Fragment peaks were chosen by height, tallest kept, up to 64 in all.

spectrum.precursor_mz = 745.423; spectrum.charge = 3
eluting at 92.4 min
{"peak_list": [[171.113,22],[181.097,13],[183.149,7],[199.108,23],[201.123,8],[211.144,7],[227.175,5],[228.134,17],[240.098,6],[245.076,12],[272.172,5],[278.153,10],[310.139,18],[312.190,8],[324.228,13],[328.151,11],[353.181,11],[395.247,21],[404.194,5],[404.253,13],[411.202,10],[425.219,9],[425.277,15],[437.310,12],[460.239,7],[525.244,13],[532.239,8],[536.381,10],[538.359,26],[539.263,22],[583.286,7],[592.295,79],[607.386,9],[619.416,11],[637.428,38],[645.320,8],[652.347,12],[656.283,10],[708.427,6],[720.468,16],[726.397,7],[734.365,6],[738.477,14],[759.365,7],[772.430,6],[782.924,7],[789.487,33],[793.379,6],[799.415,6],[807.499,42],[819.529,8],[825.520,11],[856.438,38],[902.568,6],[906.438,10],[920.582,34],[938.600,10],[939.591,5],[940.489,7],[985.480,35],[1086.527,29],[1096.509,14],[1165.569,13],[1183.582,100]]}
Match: TPILLVTSLIPTEGFINFMK (prob. 0.99)
Formula: C106H172N22O28S; Calculated monoisotopic mass: 2233.2432 Da; Backbone bonds with an ion: 17 of 19; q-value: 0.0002; Protein: Uncharacterized protein (PSYICH_LOCUS14928, A0A9P0GMS7); Protein positions: 1275-1294; Order taken from the database: T1-P2, M19-K20
What each peak is: 171.113 [a2], 181.097 [b2-H2O], 183.149 [internal PI-CO], 199.108 [b2], 201.123 [internal VT], 211.144 [internal PI], 227.175 [internal IL], 228.134 [internal IN], 278.153 [y2], 310.139 [internal PTE-H2O], 312.190 [b3], 324.228 [internal PIL], 328.151 [internal PTE], 425.219 [y3], 425.277 [b4], 437.310 [internal PILL], 532.239 [internal PTEGF], 536.381 [internal PILLV], 538.359 [b5], 539.263 [y4], 583.286 [y10-H2O^2], 592.295 [y10^2], 619.416 [b6-H2O], 637.428 [b6], 645.320 [internal PTEGFI], 652.347 [y5], 720.468 [b7-H2O], 738.477 [b7], 799.415 [y6], 807.499 [b8-H2O], 825.520 [b8], 856.438 [y7], 920.582 [b9-H2O], 938.600 [b9], 985.480 [y8], 1086.527 [y9], 1165.569 [y10-H2O], 1183.582 [y10]

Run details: This sample is of Psylliodes chrysocephalus origin. Recorded for this sample: material: whole body, adult females (pool of 4). Protein digestion was performed with trypsin. Peptides were fragmented with HCD and the spectra were recorded on Q Exactive.